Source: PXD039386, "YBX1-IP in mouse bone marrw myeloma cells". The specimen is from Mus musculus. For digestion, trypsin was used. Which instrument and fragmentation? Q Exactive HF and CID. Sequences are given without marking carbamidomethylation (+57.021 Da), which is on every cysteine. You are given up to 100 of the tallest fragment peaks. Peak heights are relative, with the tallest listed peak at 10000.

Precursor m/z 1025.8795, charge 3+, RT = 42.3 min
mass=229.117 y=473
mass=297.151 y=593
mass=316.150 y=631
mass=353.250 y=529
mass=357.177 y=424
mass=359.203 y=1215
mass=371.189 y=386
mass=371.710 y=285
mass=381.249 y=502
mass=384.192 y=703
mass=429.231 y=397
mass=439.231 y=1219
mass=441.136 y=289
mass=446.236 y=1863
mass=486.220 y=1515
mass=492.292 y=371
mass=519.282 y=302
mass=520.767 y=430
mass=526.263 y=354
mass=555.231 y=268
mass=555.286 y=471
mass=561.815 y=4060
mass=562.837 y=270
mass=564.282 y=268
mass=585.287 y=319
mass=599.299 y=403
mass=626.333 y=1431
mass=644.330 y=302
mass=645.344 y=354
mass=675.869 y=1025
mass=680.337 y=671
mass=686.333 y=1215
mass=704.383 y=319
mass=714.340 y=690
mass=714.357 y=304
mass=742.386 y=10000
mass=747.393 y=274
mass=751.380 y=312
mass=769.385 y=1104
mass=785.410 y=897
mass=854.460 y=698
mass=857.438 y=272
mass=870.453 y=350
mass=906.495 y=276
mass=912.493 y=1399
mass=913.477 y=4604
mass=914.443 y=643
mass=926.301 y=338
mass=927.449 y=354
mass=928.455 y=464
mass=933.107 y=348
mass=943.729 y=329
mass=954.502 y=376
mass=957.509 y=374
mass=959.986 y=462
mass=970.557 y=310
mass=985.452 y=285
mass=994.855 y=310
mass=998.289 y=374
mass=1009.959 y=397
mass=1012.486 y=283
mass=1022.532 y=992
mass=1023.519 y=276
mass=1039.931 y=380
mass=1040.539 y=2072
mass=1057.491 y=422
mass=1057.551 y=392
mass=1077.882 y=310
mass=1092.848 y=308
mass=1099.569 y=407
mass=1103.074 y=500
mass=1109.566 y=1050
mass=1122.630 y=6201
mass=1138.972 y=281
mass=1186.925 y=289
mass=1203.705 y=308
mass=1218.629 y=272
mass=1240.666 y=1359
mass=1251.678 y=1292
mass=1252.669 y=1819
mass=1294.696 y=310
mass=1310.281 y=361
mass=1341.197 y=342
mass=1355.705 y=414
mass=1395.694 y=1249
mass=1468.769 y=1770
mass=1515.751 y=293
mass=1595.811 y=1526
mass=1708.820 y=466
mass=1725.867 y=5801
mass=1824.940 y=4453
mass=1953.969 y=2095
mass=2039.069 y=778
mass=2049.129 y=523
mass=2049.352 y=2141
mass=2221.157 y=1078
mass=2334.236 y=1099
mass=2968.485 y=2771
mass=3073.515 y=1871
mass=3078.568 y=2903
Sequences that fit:
1. GPGQVSTAASALSLDLQEVEPLGLPQASPSR (confidence 98%)
Modified residues: none | Calculated mass: 3074.5884 Da | Precursor error: +9.2 ppm | Intensity explained: 59% | Cleavages seen: 17 of 30 | Species: Mus musculus | Neutral mass: 3074.617 Da
Interpreted peaks:
ion	m/z
y3	359.203
y4	446.236
y6	645.344
y7	742.386
y9	912.493
y11	1122.630
y11++	561.815
y12	1251.678
y12++	626.333
y13++	675.869
b5	439.231
b6	526.263
b9	769.385
b11	927.449
b12	1040.539
b14	1240.666
b15	1355.705
b16	1468.769
b18	1725.867
b19	1824.940
b20	1953.969
b23	2221.157
b24	2334.236
b8-H2O	680.337
b9-H2O	751.380
b12-H2O	1022.532
b12-NH3	1023.519
b13-H2O	1109.566
b18-NH3	1708.820
internal LD	229.117
internal SLD	316.150
internal DLQ	357.177
internal PLGL	381.249
internal PQAS	384.192
internal DLQE	486.220